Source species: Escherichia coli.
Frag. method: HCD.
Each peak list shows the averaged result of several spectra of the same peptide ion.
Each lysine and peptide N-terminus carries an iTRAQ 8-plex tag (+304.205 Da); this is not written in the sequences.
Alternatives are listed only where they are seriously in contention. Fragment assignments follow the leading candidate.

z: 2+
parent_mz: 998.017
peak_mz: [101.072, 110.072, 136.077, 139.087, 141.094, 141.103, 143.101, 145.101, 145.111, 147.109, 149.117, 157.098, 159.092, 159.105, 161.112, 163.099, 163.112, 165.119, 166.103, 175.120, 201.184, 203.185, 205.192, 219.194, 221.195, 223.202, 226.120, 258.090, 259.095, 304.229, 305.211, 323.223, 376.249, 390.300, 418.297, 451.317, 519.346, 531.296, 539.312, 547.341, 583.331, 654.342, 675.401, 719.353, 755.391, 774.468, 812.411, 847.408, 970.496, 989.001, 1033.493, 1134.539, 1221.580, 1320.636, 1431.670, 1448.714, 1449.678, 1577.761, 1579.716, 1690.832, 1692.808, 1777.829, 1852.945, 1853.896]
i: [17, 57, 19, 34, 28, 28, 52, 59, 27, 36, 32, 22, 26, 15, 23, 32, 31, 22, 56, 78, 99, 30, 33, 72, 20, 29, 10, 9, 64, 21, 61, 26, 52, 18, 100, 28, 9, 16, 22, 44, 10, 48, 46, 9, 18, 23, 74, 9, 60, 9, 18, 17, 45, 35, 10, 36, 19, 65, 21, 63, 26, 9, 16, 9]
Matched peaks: y1 175.12, y4 531.30, y6 719.35, y7 847.41, y8 1033.49, y9 1134.54, y10 1221.58, y11 1320.64, y12 1448.71, y13 1577.76, b1 418.30, b2 547.34, b3 675.40, b4 774.47, y12-17 1431.67, a1 390.30, a2 519.35, precursor-18^2 989.00, immonium Q 101.07, immonium W 159.09, whole tag 305.21
Suggested sequence: IEQVSTWQGMNLER (firm)
Modifications: only the fixed ones
Cleavages seen: 10 of 13
Order taken from the database: G9-M10, N11-E13